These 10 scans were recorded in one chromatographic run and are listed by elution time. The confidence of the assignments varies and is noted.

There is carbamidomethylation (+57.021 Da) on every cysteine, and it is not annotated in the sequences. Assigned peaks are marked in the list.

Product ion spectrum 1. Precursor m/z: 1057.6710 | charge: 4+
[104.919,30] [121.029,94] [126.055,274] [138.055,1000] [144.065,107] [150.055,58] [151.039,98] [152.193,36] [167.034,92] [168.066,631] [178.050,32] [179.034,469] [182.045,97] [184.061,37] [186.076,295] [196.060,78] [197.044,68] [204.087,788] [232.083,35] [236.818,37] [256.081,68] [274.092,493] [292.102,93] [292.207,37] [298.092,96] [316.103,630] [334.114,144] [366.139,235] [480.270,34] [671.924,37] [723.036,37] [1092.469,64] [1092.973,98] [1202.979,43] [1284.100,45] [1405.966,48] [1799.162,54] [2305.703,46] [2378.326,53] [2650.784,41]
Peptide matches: not identified

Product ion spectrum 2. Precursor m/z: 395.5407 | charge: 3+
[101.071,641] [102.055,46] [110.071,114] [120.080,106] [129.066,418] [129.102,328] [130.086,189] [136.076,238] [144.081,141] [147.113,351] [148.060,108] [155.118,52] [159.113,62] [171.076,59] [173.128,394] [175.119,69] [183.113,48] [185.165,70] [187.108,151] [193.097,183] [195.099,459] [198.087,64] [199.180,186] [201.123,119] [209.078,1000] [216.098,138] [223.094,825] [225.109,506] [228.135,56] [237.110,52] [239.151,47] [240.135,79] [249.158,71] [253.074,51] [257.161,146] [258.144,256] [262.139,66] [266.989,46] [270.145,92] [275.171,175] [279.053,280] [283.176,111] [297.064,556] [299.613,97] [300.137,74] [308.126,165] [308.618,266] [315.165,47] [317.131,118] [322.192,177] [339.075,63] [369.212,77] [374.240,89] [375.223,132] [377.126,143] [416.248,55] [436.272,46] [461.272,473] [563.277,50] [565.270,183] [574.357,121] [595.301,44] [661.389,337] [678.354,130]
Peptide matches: unassigned

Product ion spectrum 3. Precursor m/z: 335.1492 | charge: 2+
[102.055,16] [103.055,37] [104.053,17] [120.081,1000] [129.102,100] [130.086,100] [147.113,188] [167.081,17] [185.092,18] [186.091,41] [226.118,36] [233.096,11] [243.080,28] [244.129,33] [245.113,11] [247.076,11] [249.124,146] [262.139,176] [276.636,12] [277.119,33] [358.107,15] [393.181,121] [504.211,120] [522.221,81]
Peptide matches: none found

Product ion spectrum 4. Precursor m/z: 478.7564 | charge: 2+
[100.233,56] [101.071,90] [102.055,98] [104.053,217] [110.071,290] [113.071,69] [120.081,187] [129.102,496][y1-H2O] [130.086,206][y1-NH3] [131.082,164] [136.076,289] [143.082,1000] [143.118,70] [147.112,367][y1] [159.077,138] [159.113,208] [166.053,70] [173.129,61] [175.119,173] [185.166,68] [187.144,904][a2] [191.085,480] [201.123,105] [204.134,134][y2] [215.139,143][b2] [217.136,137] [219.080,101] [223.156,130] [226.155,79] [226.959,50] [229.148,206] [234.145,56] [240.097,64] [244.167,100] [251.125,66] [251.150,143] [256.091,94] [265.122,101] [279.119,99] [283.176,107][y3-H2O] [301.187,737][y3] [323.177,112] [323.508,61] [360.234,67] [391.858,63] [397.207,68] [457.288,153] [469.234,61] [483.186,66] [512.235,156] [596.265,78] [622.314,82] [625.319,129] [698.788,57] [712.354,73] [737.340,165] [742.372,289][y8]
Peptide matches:
#1 TLADASPPGK (prob. 0.50)

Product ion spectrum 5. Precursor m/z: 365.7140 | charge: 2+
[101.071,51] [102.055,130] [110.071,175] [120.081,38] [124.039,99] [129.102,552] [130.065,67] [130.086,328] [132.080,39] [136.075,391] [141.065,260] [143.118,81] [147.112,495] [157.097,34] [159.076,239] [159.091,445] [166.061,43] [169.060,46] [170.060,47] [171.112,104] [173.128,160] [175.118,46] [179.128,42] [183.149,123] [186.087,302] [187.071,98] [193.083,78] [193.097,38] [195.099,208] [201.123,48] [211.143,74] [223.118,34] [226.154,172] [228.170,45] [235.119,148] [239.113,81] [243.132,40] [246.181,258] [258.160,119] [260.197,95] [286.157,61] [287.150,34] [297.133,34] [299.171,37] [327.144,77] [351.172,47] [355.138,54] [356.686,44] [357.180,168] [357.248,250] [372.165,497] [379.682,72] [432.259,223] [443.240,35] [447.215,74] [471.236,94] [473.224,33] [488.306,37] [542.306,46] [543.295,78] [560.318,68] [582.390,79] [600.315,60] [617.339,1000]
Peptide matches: no reliable match

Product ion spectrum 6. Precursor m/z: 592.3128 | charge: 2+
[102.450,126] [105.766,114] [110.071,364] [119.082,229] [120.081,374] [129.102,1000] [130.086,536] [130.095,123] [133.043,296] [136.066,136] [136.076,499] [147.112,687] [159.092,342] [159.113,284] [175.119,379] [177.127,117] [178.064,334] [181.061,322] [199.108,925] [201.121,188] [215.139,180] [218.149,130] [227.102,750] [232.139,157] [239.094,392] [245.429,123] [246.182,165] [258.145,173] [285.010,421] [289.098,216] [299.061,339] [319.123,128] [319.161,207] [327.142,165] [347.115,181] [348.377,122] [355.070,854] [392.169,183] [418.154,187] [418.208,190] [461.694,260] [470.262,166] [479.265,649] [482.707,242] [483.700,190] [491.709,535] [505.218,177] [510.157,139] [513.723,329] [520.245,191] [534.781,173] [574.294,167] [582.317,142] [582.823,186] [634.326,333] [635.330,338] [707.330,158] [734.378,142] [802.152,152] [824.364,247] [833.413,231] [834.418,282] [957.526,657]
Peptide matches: unidentified

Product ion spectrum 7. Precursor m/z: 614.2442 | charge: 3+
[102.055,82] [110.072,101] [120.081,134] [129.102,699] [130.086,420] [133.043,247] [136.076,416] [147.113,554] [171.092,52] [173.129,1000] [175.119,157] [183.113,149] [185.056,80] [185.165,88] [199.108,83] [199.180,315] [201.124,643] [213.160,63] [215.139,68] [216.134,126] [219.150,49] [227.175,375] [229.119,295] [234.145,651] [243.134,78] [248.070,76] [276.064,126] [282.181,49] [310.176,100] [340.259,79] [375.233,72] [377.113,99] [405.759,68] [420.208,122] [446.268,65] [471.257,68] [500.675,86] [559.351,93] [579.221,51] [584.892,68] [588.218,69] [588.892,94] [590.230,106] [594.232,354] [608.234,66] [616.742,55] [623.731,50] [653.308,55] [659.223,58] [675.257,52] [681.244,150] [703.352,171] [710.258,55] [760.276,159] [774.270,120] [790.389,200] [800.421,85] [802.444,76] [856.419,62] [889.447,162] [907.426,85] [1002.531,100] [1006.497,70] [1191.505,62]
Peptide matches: unidentified

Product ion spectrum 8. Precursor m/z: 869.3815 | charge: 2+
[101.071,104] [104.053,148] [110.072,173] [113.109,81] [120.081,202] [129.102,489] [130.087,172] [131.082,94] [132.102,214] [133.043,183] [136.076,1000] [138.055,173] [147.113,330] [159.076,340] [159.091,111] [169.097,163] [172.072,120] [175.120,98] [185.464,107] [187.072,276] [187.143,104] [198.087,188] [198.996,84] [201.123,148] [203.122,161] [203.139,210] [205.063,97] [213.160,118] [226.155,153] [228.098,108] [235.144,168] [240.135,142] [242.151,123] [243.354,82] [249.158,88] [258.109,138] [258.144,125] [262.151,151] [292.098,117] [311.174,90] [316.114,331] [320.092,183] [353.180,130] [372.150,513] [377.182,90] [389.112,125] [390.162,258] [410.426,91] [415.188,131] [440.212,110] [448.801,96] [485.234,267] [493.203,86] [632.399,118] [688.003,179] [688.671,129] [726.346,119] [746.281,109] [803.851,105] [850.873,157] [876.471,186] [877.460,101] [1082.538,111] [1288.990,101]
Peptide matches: no peptide assigned

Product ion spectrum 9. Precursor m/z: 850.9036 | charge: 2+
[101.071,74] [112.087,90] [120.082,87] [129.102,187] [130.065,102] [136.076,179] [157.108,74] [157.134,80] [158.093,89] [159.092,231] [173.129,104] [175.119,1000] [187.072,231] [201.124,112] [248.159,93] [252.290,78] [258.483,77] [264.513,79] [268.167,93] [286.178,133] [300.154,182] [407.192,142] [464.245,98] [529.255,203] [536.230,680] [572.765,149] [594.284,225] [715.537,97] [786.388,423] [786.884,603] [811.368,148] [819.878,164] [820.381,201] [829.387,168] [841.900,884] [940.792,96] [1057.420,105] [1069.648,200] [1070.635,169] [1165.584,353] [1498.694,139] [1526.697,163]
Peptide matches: no reliable match

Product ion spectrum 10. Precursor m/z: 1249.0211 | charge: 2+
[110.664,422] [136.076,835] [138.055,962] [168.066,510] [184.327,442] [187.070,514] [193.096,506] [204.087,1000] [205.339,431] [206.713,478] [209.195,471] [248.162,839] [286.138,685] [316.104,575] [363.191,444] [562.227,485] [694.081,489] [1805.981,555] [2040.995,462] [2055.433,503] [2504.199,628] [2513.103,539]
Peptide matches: no confident match

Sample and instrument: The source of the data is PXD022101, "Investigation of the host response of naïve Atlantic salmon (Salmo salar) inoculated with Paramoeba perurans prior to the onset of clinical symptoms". Organism of origin: Salmo salar. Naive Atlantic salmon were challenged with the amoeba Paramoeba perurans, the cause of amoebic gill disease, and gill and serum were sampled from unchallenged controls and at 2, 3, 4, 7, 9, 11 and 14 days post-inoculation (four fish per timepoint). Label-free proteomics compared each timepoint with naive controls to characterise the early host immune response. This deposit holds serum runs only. The sample: material: blood serum. The enzyme used for digestion was trypsin. Instrument: Q Exactive (fragmentation by HCD).